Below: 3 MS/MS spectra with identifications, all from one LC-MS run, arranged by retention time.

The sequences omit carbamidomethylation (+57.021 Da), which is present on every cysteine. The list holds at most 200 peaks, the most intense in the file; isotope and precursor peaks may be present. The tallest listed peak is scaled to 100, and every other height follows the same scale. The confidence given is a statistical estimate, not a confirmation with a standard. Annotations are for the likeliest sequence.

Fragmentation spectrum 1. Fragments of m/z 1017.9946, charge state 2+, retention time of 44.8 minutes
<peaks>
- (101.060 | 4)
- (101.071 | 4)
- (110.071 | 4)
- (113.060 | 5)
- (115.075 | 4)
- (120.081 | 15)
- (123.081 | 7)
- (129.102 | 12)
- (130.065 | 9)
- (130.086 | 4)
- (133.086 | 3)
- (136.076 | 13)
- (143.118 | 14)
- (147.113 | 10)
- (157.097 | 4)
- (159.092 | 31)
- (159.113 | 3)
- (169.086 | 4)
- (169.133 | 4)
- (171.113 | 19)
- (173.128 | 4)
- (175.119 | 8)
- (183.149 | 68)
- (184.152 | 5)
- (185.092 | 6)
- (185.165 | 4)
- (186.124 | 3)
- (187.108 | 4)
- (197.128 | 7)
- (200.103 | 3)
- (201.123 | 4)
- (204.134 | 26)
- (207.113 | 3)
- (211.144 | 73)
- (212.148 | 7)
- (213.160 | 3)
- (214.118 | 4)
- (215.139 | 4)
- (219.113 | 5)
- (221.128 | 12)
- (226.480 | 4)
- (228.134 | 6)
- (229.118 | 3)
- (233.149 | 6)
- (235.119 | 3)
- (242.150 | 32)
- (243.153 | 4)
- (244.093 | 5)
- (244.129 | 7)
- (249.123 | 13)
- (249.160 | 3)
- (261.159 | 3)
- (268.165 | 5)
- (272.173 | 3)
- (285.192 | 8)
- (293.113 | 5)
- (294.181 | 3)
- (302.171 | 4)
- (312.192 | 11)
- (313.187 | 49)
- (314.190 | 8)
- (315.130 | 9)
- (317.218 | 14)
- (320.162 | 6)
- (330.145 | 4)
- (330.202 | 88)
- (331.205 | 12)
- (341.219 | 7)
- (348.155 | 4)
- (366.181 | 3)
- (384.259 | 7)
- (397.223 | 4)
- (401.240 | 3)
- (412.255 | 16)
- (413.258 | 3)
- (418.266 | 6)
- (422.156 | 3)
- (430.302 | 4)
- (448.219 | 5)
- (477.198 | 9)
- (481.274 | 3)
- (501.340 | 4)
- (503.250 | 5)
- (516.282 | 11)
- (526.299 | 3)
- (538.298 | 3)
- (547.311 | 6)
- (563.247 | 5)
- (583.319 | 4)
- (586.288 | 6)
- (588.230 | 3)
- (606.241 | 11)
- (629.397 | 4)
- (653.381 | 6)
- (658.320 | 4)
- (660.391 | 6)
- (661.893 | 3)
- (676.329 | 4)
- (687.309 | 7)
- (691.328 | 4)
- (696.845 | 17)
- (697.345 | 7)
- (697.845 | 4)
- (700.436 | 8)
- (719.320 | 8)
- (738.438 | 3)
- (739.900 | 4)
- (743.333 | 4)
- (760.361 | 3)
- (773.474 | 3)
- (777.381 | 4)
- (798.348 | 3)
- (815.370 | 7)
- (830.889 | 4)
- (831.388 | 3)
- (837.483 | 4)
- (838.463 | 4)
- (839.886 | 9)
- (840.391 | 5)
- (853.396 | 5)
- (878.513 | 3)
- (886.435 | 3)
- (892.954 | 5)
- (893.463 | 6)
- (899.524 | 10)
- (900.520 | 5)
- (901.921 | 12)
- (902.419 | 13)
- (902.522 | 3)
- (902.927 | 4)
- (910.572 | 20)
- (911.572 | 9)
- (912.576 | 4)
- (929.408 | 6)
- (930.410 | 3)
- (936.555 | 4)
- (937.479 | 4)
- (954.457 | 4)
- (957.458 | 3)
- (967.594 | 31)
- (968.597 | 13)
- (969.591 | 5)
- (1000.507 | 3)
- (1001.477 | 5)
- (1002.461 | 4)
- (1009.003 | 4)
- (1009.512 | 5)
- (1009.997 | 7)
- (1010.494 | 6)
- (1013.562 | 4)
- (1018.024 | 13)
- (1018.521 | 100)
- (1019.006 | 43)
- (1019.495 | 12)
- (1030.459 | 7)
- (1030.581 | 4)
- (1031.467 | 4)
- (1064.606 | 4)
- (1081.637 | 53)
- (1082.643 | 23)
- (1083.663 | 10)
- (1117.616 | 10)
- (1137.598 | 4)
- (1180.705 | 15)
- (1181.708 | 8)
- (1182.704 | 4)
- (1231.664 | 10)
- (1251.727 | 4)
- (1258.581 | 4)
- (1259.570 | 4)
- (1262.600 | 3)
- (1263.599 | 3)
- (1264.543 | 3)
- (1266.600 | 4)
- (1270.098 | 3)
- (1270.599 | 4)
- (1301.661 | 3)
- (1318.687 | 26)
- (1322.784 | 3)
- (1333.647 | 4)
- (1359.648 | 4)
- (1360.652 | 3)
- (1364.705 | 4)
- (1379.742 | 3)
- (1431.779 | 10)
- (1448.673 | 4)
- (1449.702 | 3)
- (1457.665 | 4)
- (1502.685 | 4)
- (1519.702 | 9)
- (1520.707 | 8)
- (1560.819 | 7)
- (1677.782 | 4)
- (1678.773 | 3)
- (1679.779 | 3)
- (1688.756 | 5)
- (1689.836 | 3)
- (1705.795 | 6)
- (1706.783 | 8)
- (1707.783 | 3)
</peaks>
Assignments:
- 233.149: y2
- 330.202: y3
- 516.282: y4
- 1359.648: y12
- 249.123: b2
- 320.162: b3
- 448.219: b4
- 563.247: b5
- 676.329: b6
- 777.381: b7
- 1333.647: b12
- 1448.673: b13
- 1519.702: b14
- 760.361: b14++
- 1705.795: b15
- 853.396: b15++
- 901.921: b16++
- 215.139: y2-H2O
- 312.192: y3-H2O
- 658.320: b6-H2O
- 1001.477: b9-H2O
- 1002.461: b9-NH3
- 1502.685: b14-NH3
- 1688.756: b15-NH3
- 221.128: a2
- 1677.782: a15
- 315.130: int. AQD
- 397.223: int. WPI
- 101.071: immonium Q
- 120.081: immonium F
- 159.092: immonium W
- 331.205: y3 M+1
- 902.419: b16++ M+1
- 902.927: b16++ M+2
- 1360.652: y12 M+1
- 1520.707: b14 M+1
- 1678.773: a15 M+1
- 1679.779: a15 M+2
Assignment: TFAQDLTNQKGEDAWPIT (high, 99%)

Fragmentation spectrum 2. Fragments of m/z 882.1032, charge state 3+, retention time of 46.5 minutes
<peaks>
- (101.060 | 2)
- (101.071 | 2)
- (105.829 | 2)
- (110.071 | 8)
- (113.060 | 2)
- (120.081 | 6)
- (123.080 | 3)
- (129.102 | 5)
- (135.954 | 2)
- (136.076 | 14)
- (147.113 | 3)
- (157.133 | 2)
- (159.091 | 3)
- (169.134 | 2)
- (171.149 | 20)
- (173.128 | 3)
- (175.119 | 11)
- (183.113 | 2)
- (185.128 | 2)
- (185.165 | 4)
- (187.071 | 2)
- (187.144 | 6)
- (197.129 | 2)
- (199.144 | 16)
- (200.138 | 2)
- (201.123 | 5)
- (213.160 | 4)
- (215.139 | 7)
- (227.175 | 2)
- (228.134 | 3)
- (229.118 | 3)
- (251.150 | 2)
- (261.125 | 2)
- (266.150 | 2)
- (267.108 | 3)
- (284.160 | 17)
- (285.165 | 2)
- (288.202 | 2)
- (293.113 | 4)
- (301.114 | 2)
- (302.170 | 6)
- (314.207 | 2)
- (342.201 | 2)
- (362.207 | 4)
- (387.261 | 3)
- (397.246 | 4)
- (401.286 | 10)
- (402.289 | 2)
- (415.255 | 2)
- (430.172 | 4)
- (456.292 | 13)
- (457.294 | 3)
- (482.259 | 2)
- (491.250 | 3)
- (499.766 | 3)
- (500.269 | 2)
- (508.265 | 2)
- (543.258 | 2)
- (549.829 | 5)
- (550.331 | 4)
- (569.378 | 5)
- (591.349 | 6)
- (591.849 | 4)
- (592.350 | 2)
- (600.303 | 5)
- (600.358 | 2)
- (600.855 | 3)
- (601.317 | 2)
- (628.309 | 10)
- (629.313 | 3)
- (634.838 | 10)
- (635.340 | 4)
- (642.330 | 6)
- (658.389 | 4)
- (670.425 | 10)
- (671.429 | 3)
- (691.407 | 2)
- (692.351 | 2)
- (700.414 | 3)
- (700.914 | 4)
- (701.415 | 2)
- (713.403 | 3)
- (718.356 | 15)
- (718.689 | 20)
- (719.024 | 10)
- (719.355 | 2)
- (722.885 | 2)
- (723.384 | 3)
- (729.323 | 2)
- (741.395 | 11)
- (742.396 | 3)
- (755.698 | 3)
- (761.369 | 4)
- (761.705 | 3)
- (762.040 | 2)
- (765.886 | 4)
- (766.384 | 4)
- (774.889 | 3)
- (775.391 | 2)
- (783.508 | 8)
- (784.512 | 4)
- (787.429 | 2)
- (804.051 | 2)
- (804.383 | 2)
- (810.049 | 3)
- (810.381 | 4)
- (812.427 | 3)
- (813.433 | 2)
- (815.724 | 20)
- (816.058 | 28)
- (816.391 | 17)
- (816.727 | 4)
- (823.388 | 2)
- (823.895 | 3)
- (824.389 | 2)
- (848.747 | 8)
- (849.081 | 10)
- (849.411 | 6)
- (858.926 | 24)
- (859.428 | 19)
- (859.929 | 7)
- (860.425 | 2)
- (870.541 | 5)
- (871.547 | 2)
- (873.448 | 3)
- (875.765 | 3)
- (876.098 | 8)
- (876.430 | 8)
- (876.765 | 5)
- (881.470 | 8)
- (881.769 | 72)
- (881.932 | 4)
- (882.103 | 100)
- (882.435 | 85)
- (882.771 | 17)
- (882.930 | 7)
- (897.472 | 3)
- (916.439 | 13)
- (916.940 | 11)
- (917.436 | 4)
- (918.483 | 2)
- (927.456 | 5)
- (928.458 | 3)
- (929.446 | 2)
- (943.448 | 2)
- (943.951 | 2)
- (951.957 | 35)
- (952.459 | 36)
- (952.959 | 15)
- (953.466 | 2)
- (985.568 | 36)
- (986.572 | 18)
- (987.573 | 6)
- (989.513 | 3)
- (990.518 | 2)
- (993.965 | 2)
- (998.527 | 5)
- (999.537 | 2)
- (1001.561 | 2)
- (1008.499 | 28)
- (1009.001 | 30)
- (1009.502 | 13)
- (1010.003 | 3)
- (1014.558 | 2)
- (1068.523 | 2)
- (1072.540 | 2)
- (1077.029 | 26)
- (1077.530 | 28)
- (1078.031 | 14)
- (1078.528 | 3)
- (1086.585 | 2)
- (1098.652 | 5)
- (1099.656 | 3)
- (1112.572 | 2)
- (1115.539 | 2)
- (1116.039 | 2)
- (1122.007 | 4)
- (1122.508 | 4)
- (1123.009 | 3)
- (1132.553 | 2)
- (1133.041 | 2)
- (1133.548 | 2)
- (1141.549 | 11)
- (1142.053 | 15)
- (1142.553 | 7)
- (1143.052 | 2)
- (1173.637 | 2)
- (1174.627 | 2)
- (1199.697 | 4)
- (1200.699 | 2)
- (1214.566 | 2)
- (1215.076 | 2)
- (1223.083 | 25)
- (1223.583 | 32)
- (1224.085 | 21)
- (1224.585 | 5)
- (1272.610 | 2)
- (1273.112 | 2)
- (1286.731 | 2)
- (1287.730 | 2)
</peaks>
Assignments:
- 175.119: y1
- 288.202: y2
- 401.286: y3
- 658.389: y6
- 787.429: y7
- 998.527: y9
- 499.766: y9++
- 1112.572: y10
- 634.838: y11++
- 692.351: y12++
- 765.886: y13++
- 858.926: y14++
- 916.439: y15++
- 951.957: y16++
- 1008.499: y17++
- 1077.029: y18++
- 1141.549: y19++
- 761.369: y19+++
- 1223.083: y20++
- 815.724: y20+++
- 1272.610: y21++
- 848.747: y21+++
- 199.144: b2
- 362.207: b3
- 491.250: b4
- 628.309: b5
- 741.395: b6
- 812.427: b7
- 927.456: b8
- 823.388: b13++
- 1122.007: b19++
- 943.448: y16-NH3++
- 1068.523: y18-NH3++
- 1132.553: y19-H2O++
- 1133.041: y19-NH3++
- 1214.566: y20-NH3++
- 723.384: b6-H2O
- 171.149: a2
- 713.403: a6
- 875.765: precursor-H2O+++
- 876.098: precursor-NH3+++
- 881.769: precursor+++
- 157.133: int. LA-CO
- 185.128: int. LA
- 187.071: int. AD
- 201.123: int. DI-CO
- 227.175: int. II
- 229.118: int. DI
- 251.150: int. HL
- 267.108: int. EH
- 293.113: int. YE
- 342.201: int. DII
- 430.172: int. YEH
- 543.258: int. YEHL
- 110.071: immonium H
- 120.081: immonium F
- 136.076: immonium Y
- 159.091: immonium W
- 402.289: y3 M+1
- 500.269: y9++ M+1
- 629.313: b5 M+1
- 635.340: y11++ M+1
- 742.396: b6 M+1
- 761.705: y19+++ M+1
- 762.040: y19+++ M+2
- 766.384: y13++ M+1
- 813.433: b7 M+1
- 816.058: y20+++ M+1
- 816.391: y20+++ M+2
- 816.727: y20+++ M+3
- 823.895: b13++ M+1
- 849.081: y21+++ M+1
- 849.411: y21+++ M+2
- 859.428: y14++ M+1
- 859.929: y14++ M+2
- 860.425: y14++ M+3
- 876.430: precursor-NH3+++ M+1
- 876.765: precursor-NH3+++ M+2
- 882.103: precursor+++ M+1
- 882.435: precursor+++ M+2
- 882.771: precursor+++ M+3
- 916.940: y15++ M+1
- 917.436: y15++ M+2
- 928.458: b8 M+1
- 943.951: y16-NH3++ M+1
- 952.459: y16++ M+1
- 952.959: y16++ M+2
- 953.466: y16++ M+3
- 999.537: y9 M+1
- 1009.001: y17++ M+1
- 1009.502: y17++ M+2
- 1010.003: y17++ M+3
- 1077.530: y18++ M+1
- 1078.031: y18++ M+2
- 1078.528: y18++ M+3
- 1122.508: b19++ M+1
- 1123.009: b19++ M+2
- 1133.548: y19-NH3++ M+1
- 1142.053: y19++ M+1
- 1142.553: y19++ M+2
- 1143.052: y19++ M+3
- 1215.076: y20-NH3++ M+1
- 1223.583: y20++ M+1
- 1224.085: y20++ M+2
- 1224.585: y20++ M+3
- 1273.112: y21++ M+1
Assignment: VVYEHLADWFDRNPNEAADIIR at M+1 (high, 99%)

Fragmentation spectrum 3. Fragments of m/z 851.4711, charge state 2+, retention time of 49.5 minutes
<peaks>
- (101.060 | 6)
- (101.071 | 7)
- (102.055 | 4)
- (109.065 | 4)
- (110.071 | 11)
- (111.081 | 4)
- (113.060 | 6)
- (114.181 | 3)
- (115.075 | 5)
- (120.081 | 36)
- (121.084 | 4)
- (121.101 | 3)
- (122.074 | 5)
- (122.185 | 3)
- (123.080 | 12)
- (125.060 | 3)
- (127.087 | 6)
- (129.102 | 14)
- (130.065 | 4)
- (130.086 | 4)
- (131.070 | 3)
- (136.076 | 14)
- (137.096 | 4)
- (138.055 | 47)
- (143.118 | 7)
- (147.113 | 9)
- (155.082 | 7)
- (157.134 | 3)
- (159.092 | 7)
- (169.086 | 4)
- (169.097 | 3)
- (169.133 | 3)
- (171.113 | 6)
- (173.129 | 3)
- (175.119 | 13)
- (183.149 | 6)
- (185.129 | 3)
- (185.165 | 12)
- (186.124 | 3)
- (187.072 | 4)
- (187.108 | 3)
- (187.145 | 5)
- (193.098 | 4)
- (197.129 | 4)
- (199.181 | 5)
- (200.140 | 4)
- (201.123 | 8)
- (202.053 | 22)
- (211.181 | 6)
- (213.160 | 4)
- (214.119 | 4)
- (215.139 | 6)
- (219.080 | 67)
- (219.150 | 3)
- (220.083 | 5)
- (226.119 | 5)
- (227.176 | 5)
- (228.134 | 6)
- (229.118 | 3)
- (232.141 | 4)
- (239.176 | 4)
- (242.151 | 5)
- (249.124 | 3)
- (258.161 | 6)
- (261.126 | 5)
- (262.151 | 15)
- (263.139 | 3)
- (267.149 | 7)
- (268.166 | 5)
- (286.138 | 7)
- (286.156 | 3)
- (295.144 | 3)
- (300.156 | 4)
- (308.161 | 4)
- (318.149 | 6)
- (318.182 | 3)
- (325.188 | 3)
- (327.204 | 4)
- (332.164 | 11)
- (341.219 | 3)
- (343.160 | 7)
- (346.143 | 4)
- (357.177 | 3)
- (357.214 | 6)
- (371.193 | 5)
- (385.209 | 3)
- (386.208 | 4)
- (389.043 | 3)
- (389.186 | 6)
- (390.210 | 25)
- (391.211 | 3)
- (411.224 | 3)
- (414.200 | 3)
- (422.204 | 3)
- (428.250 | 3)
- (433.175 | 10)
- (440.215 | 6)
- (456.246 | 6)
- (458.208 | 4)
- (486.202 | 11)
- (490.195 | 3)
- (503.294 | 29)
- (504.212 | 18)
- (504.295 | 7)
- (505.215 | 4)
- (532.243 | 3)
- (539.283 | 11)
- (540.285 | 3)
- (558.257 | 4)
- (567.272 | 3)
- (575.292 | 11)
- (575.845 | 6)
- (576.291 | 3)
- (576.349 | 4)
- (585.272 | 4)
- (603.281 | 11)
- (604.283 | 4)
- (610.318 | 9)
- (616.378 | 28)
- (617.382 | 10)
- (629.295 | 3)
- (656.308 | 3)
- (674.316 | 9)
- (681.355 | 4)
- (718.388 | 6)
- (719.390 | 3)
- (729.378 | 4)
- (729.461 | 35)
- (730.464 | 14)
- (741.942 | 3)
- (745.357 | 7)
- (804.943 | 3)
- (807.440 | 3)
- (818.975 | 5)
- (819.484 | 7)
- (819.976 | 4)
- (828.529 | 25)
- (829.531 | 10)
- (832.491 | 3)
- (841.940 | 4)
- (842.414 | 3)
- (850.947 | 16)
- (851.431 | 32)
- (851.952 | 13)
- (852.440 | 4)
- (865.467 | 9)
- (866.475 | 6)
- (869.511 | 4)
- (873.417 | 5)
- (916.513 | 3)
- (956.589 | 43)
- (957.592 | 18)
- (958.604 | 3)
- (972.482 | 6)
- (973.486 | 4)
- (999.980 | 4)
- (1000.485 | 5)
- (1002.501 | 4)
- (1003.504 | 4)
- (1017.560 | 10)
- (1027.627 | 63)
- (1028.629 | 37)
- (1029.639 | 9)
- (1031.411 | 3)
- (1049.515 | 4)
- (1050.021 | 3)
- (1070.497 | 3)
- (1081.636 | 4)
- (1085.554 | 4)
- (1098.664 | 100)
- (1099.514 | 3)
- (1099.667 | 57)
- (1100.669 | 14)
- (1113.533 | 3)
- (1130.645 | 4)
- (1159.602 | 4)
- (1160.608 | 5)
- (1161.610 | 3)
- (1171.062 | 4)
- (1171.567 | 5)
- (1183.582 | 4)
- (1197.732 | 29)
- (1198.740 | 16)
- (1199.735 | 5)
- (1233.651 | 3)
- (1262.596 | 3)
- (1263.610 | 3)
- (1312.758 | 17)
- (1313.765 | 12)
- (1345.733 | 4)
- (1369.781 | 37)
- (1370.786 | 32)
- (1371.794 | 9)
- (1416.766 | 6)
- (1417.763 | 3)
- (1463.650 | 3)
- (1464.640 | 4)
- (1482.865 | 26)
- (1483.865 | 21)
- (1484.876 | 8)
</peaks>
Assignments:
- 175.119: y1
- 262.151: y2
- 390.210: y3
- 503.294: y4
- 616.378: y5
- 729.461: y6
- 828.529: y7
- 956.589: y8
- 1027.627: y9
- 1098.664: y10
- 1197.732: y11
- 1312.758: y12
- 1369.781: y13
- 1482.865: y14
- 741.942: y14++
- 219.080: b2
- 332.164: b3
- 389.186: b4
- 504.212: b5
- 603.281: b6
- 674.316: b7
- 745.357: b8
- 873.417: b9
- 972.482: b10
- 1081.636: y10-NH3
- 155.082: b2-CH4SO
- 268.166: b3-CH4SO
- 325.188: b4-CH4SO
- 440.215: b5-CH4SO
- 486.202: b5-H2O
- 539.283: b6-CH4SO
- 585.272: b6-H2O
- 610.318: b7-CH4SO
- 656.308: b7-H2O
- 681.355: b8-CH4SO
- 818.975: precursor-CH4SO++
- 143.118: int. LG-CO
- 171.113: int. LG
- 185.165: int. VL-CO
- 199.181: int. LL-CO
- 200.140: int. QV-CO
- 213.160: int. VL
- 227.176: int. LL
- 228.134: int. QV
- 242.151: int. LQ
- 261.126: int. M(ox)L
- 286.138: int. LGD
- 318.149: int. M(ox)LG
- 341.219: int. QVL
- 343.160: int. GDVA
- 357.177: int. DVAA
- 385.209: int. LGDV
- 433.175: int. M(ox)LGD
- 101.071: immonium Q
- 220.083: b2 M+1
- 391.211: y3 M+1
- 504.295: y4 M+1
- 505.215: b5 M+1
- 540.285: b6-CH4SO M+1
- 604.283: b6 M+1
- 617.382: y5 M+1
- 730.464: y6 M+1
- 829.531: y7 M+1
- 957.592: y8 M+1
- 958.604: y8 M+2
- 973.486: b10 M+1
- 1028.629: y9 M+1
- 1029.639: y9 M+2
- 1099.667: y10 M+1
- 1100.669: y10 M+2
- 1198.740: y11 M+1
- 1199.735: y11 M+2
- 1313.765: y12 M+1
- 1370.786: y13 M+1
- 1371.794: y13 M+2
- 1483.865: y14 M+1
- 1484.876: y14 M+2
Assignment: AM(ox)LGDVAAQVLLLQSR at M+1 (high, 99%)

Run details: Proteins were subjected to digestion with trypsin. Acquisition: HCD on Orbitrap Exploris 480.